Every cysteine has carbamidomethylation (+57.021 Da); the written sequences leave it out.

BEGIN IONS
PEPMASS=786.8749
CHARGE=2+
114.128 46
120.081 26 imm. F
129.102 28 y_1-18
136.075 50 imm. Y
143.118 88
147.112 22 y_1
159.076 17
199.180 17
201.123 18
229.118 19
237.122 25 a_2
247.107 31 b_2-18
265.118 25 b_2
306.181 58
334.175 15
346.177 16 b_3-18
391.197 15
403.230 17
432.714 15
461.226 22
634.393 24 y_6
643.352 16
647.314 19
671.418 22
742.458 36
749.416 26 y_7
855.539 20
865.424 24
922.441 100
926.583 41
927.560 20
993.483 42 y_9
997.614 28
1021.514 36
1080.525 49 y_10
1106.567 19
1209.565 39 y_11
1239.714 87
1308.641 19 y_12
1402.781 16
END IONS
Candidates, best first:
1. YTVESDEN(+0.98)GVALFK | 98%
Molecular formula: C70H105N15O26
Calculated mass: 1571.7355 Da
Error: -0.2 ppm
Bonds covered: 7 of 13
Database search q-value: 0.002

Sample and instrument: The specimen is from Flavobacterium johnsoniae. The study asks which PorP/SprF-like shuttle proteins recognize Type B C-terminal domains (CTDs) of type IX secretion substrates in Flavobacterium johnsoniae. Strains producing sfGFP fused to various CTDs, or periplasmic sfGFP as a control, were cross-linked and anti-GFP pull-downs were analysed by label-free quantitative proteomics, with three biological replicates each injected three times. Sample conditions: strain: CJ1827 (streptomycin-resistant derivative of ATCC 17061); material: cell lysate; medium: Casitone Yeast Extract (CYE); extract: anti-GFP co-immunoprecipitation after DSSO cross-linking. The peptides come from proteins digested with trypsin. The instrument was Q Exactive Plus. Fragment m/z values are singly charged equivalents where a charge could be assigned, and as recorded otherwise.